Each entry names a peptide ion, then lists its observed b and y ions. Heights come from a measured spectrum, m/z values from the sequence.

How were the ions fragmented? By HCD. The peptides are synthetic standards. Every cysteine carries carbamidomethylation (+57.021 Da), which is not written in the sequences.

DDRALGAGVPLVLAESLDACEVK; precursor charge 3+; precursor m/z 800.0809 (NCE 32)
147.113  48 (y1); 246.181  10 (y2); 268.131  7 (y4++); 375.224  7 (y3)
428.220  20 (b9++); 476.746  35 (b10++); 533.288  28 (b11++); 535.254  16 (y4)
582.822  19 (b12++); 606.292  28 (y5); 721.319  29 (y6); 756.363  35 (b8)
772.405  37 (y14++); 834.403  18 (y7); 855.432  100 (b9); 914.480  16 (y18++)
921.435  37 (y8); 1050.477  28 (y9); 1065.569  38 (b11); 1121.514  38 (y10)
1164.637  28 (b12); 1234.598  24 (y11)

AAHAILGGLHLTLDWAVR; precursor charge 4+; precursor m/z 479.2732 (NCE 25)
143.081  1 (b2); 175.119  13 (y1); 232.634  1 (b5++); 266.156  12 (y4++)
274.187  49 (y2); 280.140  10 (b3); 289.176  2 (b6++); 323.669  5 (y5++)
345.224  88 (y3); 351.178  14 (b4); 385.893  1 (b12+++); 464.262  27 (b5)
471.269  14 (b10++); 484.277  1 (y13+++); 527.811  14 (b11++); 531.304  42 (y4)
555.806  2 (y9++); 577.346  11 (b6); 578.335  50 (b12++); 634.367  4 (b7)
634.877  8 (b13++); 646.331  13 (y5); 669.370  23 (y12++); 691.389  2 (b8)
692.391  100 (b14++); 725.912  5 (y13++); 785.430  5 (b15++); 804.473  1 (b9)
820.949  2 (b16++); 860.462  4 (y7)

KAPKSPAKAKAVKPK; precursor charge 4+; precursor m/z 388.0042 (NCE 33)
147.113  75 (y1); 200.139  57 (b2); 244.166  100 (y2); 297.192  40 (b3)
346.566  19 (y10+++); 372.261  24 (y3); 435.300  27 (y8++); 450.626  20 (y13+++)
471.329  24 (y4); 519.345  58 (y10++); 542.366  35 (y5); 562.861  25 (y11++)
626.909  30 (y12++)

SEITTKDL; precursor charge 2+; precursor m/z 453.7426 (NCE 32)
132.102  6 (y1); 217.082  100 (b2); 247.129  4 (y2); 289.163  2 (y5++)
330.166  4 (b3); 345.705  2 (y6++); 375.224  46 (y3); 431.214  2 (b4)
476.271  30 (y4); 577.319  59 (y5); 690.403  32 (y6); 775.383  5 (b7)
819.446  1 (y7)

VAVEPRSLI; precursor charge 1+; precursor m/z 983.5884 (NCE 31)
171.113  2 (b2); 270.181  3 (b3); 399.224  2 (b4); 585.372  100 (y5)
652.378  9 (b6); 714.414  1 (y6); 739.410  4 (b7); 813.483  1 (y7)
852.494  4 (b8)